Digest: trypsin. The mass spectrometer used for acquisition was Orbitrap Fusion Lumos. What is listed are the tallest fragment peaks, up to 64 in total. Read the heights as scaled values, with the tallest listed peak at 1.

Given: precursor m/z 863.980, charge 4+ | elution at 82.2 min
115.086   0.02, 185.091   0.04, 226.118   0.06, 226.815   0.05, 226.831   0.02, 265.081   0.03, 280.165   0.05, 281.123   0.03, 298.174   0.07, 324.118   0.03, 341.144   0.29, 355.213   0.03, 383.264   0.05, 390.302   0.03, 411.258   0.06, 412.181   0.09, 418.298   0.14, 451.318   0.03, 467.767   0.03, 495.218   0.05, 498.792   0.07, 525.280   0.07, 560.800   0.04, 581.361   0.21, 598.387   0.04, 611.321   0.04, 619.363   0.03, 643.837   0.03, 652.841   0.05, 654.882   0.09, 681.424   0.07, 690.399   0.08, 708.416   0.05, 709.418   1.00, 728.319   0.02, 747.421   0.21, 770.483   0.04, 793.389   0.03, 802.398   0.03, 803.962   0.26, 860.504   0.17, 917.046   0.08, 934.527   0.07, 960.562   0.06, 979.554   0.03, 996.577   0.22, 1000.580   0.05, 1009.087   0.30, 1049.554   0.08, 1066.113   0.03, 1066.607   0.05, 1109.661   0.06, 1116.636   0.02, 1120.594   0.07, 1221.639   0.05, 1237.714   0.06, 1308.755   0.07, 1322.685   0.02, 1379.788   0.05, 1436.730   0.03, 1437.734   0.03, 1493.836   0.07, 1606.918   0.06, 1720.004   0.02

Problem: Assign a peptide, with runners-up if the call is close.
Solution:
#1 (tmtpro)-LYQPQDATTNPSLILNAAQIPEYRK(tmtpro)	99%

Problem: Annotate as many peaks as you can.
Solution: int PS (185.09); int QP (226.12); int PSL-H2O (280.17); int PSL (298.17); int PQD (341.14); a1 (390.30); int PSLI (411.26); int PQDA (412.18); b1 (418.30); y1 (451.32); y5++ (498.79); b2 (581.36); y7++ (619.36); y8++ (654.88); a3 (681.42); y9++ (690.40); b3 (709.42); y10++ (747.42); y3 (770.48); y11++ (803.96); y12++ (860.50); y13++ (917.05); b5 (934.53); y14++ (960.56); y5-NH3 (979.55); y5 (996.58); y15-NH3++ (1000.58); y15++ (1009.09); b6 (1049.55); y16++ (1066.11); y16++ isotope (1066.61); y6 (1109.66); y17++ (1116.64); b7 (1120.59); b8 (1221.64); y7 (1237.71); y8 (1308.76); b9 (1322.69); y9 (1379.79); b10 (1436.73); b10 isotope (1437.73); y10 (1493.84); y11 (1606.92); y12 (1720.00)

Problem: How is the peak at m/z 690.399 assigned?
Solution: m/z 690.399 is assigned as y9++, that is, the last 9 residues (AAQIPEYRK), charge 2+.

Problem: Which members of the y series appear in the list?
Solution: y1, y3, y5, y6, y7, y8, y9, y10, y11, y12, y13, y14, y15, y16 and y17.

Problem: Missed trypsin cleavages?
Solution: 1: after R24.